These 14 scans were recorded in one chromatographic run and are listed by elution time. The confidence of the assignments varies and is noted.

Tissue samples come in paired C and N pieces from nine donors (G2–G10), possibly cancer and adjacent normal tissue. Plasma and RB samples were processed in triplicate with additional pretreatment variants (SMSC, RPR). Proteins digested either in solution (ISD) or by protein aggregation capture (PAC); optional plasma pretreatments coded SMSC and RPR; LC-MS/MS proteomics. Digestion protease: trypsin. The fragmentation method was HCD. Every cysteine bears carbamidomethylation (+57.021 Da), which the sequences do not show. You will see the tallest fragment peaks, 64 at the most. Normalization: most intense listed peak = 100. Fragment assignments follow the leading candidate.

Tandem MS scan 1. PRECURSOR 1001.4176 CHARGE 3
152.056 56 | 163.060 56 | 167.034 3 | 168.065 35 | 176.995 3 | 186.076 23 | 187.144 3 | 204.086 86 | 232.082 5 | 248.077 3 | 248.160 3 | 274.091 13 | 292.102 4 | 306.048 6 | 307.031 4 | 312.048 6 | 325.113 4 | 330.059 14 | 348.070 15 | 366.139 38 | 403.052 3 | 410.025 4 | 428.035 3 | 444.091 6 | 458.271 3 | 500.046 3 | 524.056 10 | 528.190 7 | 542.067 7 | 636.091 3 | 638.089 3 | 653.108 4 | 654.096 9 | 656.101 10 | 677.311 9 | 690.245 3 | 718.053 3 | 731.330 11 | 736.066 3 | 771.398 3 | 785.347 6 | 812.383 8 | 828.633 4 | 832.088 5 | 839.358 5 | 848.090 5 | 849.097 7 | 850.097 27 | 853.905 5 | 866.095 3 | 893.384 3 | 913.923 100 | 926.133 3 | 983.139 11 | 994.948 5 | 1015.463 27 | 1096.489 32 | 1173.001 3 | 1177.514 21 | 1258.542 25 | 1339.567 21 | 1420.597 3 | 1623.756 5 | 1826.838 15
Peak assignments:
ion	m/z
y2 +TK	248.160
b4	458.271
b7 +PSE	771.398
b9-NH3	1015.463
b11-NH3	1258.542
a2	187.144
ox HexNAc-2H2O	168.065
ox HexNAc-H2O	186.076
ox HexNAc	204.086
ox HexHexNAc	366.139
ox Hex2HexNAc	528.190
Y2+++	677.311
Y3+++	731.330
Y4+++	785.347
Y0++	812.383
Y5+++	839.358
Y1++	913.923
Y3++	1096.489
Y4++	1177.514
Y0	1623.756
Y1	1826.838
Candidates:
#1 TLSRPSETCNETTK with an N-glycan of about 1378 Da, composition not settled [very likely]
Precursor neutral mass: 3001.231 Da

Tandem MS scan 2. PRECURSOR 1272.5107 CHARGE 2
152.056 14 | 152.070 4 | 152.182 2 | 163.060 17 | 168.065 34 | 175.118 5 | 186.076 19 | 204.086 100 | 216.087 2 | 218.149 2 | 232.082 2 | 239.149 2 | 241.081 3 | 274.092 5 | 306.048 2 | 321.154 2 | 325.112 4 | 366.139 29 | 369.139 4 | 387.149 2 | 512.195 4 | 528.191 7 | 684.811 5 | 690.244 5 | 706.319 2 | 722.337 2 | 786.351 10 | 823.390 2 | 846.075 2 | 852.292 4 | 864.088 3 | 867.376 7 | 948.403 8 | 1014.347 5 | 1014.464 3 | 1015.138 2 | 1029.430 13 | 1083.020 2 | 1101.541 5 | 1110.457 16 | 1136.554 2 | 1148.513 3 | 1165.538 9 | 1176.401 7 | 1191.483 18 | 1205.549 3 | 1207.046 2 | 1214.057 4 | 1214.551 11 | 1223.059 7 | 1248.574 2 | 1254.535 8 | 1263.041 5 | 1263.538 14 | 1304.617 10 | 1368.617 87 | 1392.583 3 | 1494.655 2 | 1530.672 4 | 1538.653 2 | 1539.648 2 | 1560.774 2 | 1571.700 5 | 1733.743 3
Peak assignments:
ion	m/z
y2 +AK	218.149
y6	722.337
y7 +T	823.390
b8	948.403
ox HexNAc-2H2O	168.065
ox HexNAc-H2O	186.076
ox HexNAc	204.086
ox HexHexNAc	366.139
ox Hex2HexNAc	528.191
Y1++	684.811
Y2++	786.351
Y3++	867.376
Y5++	1029.430
Y0	1165.538
Y1	1368.617
Y2	1571.700
Y3	1733.743
Candidates:
#1 VNETEM(+15.99)DIAK, glycosylated (about 1378 Da of glycan, composition uncertain) [very likely]
Precursor neutral mass: 2543.007 Da

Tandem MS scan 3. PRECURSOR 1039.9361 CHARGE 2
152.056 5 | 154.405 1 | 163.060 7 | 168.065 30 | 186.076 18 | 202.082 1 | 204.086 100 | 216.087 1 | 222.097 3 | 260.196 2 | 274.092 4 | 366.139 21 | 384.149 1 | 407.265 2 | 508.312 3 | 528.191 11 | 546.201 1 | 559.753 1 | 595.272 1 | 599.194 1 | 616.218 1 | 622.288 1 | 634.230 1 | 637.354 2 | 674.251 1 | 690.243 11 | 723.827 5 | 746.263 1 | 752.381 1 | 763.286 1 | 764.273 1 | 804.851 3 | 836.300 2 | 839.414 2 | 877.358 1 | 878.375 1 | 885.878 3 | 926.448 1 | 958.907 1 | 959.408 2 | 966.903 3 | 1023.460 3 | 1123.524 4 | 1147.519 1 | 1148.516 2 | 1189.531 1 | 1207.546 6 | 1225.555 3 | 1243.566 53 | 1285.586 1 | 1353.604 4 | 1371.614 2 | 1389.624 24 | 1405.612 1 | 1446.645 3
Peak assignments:
ion	m/z
y2 +LK	260.196
y3 +F	407.265
y4 +T	508.312
y5 +E	637.354
y6 +D	752.381
y7 +S	839.414
y8 +S	926.448
b2 +NS	202.082
b6	634.230
b6-H2O	616.218
b7-H2O	763.286
b7-NH3	764.273
b8-NH3	877.358
ox HexNAc-2H2O	168.065
ox HexNAc-H2O	186.076
ox HexNAc	204.086
ox HexHexNAc	366.139
ox Hex2HexNAc	528.191
Y1++	622.288
Y2++	723.827
Y3++	804.851
Y4++	885.878
Y5++	966.903
Y1	1243.566
Y1+Fuc	1389.624
Y2	1446.645
Candidates:
#1 N(+1038.38)SSDETFLK [very likely]
Matched intensity: 80% | Precursor neutral mass: 2077.858 Da | Residues the ladder does not order: L8-K9

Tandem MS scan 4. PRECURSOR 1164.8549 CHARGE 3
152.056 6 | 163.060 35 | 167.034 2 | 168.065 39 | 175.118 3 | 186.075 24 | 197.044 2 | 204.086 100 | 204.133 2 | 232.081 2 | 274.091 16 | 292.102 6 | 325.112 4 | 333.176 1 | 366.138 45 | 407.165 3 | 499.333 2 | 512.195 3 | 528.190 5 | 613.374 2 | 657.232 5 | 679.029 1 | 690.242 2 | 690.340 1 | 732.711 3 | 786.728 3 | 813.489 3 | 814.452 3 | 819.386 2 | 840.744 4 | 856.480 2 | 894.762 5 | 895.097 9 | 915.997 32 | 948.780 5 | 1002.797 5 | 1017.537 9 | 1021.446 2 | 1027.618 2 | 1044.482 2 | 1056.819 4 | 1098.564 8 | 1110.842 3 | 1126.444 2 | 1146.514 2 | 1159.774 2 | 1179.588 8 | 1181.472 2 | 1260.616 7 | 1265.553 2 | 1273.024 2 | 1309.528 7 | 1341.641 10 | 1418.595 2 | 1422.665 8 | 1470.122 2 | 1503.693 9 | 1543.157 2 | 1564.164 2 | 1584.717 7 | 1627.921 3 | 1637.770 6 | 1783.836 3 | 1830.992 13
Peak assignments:
ion	m/z
y1 +R	175.118
y4 +PVK	499.333
y5 +N	613.374
y7 +SI	813.489
y9 +TL	1027.618
ox HexNAc-2H2O	168.065
ox HexNAc-H2O	186.075
ox HexNAc	204.086
ox HexHexNAc	366.138
ox Hex2HexNAc	528.190
Y3+++	732.711
Y4+++	786.728
Y0++	814.452
Y5+++	840.744
Y1++	915.997
Y2++	1017.537
Y3++	1098.564
Y4++	1179.588
Y5++	1260.616
Y1	1830.992
Candidates:
#1 LSQGNTTLSINPVKR plus an N-glycan near 1865 Da; its composition is open [very likely]
Precursor neutral mass: 3491.543 Da

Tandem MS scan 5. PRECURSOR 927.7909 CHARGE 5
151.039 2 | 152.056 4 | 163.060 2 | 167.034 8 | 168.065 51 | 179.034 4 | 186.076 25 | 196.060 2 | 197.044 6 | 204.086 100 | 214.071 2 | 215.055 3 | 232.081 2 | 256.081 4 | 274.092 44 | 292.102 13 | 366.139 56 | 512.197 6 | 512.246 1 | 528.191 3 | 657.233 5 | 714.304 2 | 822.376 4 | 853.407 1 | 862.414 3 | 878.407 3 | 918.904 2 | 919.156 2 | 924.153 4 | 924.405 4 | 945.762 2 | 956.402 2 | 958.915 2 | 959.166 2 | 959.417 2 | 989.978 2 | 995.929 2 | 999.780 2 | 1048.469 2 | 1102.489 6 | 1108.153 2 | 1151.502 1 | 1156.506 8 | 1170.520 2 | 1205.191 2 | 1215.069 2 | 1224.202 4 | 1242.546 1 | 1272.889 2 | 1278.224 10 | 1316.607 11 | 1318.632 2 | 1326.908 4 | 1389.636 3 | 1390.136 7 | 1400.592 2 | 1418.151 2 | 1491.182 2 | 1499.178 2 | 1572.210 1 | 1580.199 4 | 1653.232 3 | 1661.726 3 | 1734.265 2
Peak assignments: no assignments
Candidates: none found
Precursor neutral mass: 4633.918 Da

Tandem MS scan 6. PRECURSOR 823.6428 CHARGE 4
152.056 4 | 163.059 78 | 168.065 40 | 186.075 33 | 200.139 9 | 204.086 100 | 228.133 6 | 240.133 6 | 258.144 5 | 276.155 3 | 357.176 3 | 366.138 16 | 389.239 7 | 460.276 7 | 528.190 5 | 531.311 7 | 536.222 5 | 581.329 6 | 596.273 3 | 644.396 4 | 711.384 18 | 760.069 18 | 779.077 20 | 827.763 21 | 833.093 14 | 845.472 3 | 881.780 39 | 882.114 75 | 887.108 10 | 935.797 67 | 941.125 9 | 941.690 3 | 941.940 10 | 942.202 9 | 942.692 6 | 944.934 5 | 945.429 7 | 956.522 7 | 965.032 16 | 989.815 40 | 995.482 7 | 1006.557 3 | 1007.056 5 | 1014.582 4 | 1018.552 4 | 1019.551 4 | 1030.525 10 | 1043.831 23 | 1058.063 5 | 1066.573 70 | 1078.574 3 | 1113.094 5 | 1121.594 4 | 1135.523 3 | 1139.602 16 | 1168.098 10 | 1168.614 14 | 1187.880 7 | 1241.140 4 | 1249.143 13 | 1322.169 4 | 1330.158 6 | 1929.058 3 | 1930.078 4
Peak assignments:
ion	m/z
y2 +EK	276.155
y3 +L	389.239
y4 +A	460.276
y5 +A	531.311
y6 +L	644.396
y9 +QEI	1014.582
b2 +NL	228.133
b3 +E	357.176
y2-H2O	258.144
a2	200.139
ox HexNAc-2H2O	168.065
ox HexNAc-H2O	186.075
ox HexNAc	204.086
ox HexHexNAc	366.138
ox Hex2HexNAc	528.190
Y1+++	711.384
Y1+Fuc+++	760.069
Y2+++	779.077
Y2+Fuc+++	827.763
Y3+++	833.093
Y4+++	887.108
Y5+++	941.125
Y0++	965.032
Y1++	1066.573
Y1+Fuc++	1139.602
Y2+Fuc++	1241.140
Y3++	1249.143
Y4++	1330.158
Y0	1929.058
Y0 isotope	1930.078
Candidates:
#1 NLEKN(+1362.48)STKQEILAALEK [very likely]
Matched intensity: 50% | Precursor neutral mass: 3290.542 Da | Residues the ladder does not order: N1-L2, K4-K8, Q9-I11, E16-K17

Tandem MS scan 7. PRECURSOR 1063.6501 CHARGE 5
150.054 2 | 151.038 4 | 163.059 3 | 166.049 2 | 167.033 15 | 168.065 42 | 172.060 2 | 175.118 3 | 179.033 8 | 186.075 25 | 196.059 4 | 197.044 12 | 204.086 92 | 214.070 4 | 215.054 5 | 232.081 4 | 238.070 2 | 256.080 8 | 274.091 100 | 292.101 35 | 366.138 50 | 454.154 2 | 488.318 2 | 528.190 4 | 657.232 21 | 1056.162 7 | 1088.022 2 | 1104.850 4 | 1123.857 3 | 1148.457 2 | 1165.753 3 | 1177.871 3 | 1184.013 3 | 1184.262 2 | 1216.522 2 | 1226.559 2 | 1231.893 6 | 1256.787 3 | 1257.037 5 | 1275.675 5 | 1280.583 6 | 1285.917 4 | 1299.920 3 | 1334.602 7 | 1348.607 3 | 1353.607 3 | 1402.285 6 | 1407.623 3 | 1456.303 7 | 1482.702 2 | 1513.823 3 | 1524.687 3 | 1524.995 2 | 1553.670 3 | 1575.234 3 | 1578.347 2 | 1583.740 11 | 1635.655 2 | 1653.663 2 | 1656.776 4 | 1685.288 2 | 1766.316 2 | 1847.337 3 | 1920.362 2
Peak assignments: no assignments
Candidates: unknown
Precursor neutral mass: 5313.214 Da

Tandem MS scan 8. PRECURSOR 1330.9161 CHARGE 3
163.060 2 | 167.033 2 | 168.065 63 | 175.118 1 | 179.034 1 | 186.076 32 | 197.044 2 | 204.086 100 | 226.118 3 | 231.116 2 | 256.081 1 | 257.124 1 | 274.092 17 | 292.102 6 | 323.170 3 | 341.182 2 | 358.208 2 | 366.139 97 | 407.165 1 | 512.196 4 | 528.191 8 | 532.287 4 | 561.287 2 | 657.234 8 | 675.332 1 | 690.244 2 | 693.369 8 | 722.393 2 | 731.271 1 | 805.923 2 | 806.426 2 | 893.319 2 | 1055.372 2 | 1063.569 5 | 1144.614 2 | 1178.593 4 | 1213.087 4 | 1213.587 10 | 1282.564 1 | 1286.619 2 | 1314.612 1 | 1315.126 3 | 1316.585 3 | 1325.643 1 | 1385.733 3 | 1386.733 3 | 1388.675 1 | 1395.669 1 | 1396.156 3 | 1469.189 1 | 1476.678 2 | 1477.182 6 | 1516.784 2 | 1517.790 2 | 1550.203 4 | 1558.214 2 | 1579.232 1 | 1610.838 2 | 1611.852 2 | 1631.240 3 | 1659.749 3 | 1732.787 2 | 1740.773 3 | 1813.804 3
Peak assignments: no assignments
Candidates: no confident match
Precursor neutral mass: 3989.726 Da

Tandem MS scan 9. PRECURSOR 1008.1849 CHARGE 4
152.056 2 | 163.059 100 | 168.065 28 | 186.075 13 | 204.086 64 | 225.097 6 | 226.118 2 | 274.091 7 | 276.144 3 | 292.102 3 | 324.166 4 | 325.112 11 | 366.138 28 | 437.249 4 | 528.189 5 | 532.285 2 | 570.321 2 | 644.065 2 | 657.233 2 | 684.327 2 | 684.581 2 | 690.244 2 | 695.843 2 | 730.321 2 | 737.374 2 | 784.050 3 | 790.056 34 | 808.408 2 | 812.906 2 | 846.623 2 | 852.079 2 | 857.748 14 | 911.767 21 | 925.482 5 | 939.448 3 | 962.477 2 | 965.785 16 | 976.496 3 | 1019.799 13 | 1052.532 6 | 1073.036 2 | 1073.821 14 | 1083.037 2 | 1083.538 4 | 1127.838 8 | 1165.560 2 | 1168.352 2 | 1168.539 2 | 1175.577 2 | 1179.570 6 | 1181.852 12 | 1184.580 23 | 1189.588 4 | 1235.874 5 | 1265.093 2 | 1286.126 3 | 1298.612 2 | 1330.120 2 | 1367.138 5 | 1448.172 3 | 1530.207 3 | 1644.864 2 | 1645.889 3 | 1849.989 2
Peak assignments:
ion	m/z
y8	976.496
b2 +HS	225.097
b3 +V	324.166
b4 +L	437.249
b6 +WN	737.374
b7 +A	808.408
b8 +M	939.448
b9 +I	1052.532
b10 +H	1189.588
y16-NH3++	962.477
ox HexNAc-2H2O	168.065
ox HexNAc-H2O	186.075
ox HexNAc	204.086
ox HexHexNAc	366.138
ox Hex2HexNAc	528.189
Y1+++	790.056
Y2+++	857.748
Y3+++	911.767
Y4+++	965.785
Y5+++	1019.799
Y0++	1083.037
Y1++	1184.580
Y2++	1286.126
Y3++	1367.138
Y4++	1448.172
Y0++ isotope	1083.538
Candidates:
#1 HSVLWNAMIHPLCNMTLK with an N-glycan of about 1865 Da, composition not settled [very likely]
Precursor neutral mass: 4028.710 Da

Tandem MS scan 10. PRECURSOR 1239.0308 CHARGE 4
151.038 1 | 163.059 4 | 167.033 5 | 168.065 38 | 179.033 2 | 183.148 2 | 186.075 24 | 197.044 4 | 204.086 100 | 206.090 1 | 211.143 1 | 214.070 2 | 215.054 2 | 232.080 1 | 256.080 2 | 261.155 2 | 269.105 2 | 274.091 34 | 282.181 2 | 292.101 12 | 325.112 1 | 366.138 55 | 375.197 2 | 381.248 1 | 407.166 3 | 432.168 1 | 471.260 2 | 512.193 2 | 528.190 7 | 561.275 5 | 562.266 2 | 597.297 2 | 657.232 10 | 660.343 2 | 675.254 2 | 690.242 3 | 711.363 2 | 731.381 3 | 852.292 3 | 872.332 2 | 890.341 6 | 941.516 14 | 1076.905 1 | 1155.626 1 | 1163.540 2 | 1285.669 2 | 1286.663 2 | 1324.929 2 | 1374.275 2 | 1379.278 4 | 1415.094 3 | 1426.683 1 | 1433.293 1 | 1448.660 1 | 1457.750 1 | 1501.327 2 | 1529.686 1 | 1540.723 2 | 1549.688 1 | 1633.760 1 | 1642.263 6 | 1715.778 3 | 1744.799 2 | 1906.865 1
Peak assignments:
ion	m/z
y3 +GGK	261.155
y4 +N	375.197
y5 +W	561.275
y6 +V	660.343
y7 +A	731.381
y9 +PI	941.516
y9++	471.260
y12 +MNV	1285.669
y14 +TA	1457.750
b2 +MH	269.105
b3 +Y	432.168
b5 +DQ	675.254
b7 +SQ	890.341
b7-H2O	872.332
ox HexNAc-2H2O	168.065
ox HexNAc-H2O	186.075
ox HexNAc	204.086
ox NeuAc-H2O	274.091
ox NeuAc	292.101
ox HexHexNAc	366.138
ox Hex2HexNAc	528.190
ox HexHexNAcNeuAc	657.232
Y5+++	1324.929
Y0++	1540.723
Y1++	1642.263
internal PI-CO	183.148
internal PI	211.143
internal PIA	282.181
internal VPIA	381.248
y12 isotope	1286.663
Candidates:
#1 MHYDQSQPPYYNVTAMNVPIAVWNGGK plus an N-glycan near 1873 Da; its composition is open [very likely]
Precursor neutral mass: 4952.094 Da

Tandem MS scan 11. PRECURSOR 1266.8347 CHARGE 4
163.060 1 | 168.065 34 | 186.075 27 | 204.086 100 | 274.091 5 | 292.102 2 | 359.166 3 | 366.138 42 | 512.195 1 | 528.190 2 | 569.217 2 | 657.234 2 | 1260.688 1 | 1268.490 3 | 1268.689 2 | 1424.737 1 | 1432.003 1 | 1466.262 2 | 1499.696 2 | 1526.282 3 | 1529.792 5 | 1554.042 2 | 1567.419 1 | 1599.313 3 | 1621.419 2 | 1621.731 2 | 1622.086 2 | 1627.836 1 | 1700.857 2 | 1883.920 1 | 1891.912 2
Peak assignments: no assignments
Candidates: no peptide assigned
Precursor neutral mass: 5063.310 Da

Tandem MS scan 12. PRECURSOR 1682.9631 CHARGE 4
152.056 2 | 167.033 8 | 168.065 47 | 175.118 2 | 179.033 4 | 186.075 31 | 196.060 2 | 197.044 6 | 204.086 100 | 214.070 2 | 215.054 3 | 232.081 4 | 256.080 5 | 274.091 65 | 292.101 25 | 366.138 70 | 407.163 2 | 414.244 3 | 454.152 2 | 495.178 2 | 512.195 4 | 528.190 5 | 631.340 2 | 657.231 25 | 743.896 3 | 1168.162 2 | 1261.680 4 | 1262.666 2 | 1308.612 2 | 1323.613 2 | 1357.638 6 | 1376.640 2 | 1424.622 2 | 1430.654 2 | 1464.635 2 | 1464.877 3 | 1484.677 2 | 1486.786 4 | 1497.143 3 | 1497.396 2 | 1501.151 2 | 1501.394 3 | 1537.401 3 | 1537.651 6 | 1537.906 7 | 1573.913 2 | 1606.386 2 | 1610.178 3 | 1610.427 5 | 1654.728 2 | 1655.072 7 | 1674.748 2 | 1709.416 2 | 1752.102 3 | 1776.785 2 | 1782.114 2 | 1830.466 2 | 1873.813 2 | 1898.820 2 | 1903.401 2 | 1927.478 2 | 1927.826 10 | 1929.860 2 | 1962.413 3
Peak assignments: no assignments
Candidates: none found
Precursor neutral mass: 6727.823 Da

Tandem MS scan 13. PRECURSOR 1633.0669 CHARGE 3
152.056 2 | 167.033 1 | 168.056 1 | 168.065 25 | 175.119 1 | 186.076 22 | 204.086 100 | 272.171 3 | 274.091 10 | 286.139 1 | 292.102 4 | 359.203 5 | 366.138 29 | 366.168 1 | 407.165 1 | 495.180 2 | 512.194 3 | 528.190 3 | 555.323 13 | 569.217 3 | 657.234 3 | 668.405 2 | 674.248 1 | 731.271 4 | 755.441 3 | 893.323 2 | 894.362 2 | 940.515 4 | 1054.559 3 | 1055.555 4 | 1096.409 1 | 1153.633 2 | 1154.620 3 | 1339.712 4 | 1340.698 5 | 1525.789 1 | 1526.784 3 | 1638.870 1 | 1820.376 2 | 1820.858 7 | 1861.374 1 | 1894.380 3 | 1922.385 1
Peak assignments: no assignments
Candidates: unidentified
Precursor neutral mass: 4896.179 Da

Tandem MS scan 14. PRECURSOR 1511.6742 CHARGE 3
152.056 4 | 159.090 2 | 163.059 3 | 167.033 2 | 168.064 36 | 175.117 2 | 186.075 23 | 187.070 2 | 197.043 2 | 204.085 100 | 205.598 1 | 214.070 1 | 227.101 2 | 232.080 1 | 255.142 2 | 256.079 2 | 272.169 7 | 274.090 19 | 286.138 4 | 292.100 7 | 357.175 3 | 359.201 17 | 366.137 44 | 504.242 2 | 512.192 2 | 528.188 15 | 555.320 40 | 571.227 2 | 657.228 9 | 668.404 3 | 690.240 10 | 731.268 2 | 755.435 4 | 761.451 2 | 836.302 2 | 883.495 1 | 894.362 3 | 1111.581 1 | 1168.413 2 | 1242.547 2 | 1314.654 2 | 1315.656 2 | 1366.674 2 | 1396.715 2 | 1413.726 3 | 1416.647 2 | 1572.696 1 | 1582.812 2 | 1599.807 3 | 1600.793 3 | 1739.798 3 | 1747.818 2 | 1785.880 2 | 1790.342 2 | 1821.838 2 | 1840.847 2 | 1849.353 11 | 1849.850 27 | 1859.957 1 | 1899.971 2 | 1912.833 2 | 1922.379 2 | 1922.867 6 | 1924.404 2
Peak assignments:
ion	m/z
y1 +R	175.117
y2 +P	272.169
y3 +S	359.201
y5 +PV	555.320
y6 +L	668.404
y7 +S	755.435
y8 +Q	883.495
y10 +NN	1111.581
y12 +WV	1396.715
y13 +W	1582.812
b2 +DA	187.070
b3 +V	286.138
b4 +A	357.175
b5 +F	504.242
b8 +TCE	894.362
y2-NH3	255.142
ox HexNAc-2H2O	168.064
ox HexNAc-H2O	186.075
ox HexNAc	204.085
ox HexHexNAc	366.137
ox HexHexNAcFuc	512.192
ox Hex2HexNAc	528.188
Y0++	1747.818
Y1++	1849.353
Y1+Fuc++	1922.379
internal EP	227.101
internal PETQD	571.227
Imm-W	159.090
Y1++ isotope	1849.850
Y1+Fuc++ isotope	1922.867
Candidates:
#1 DAVAFTCEPETQDATYLWWVNNQSLPVSPR with an N-glycan of about 1038 Da, composition not settled [very likely]
Precursor neutral mass: 4532.001 Da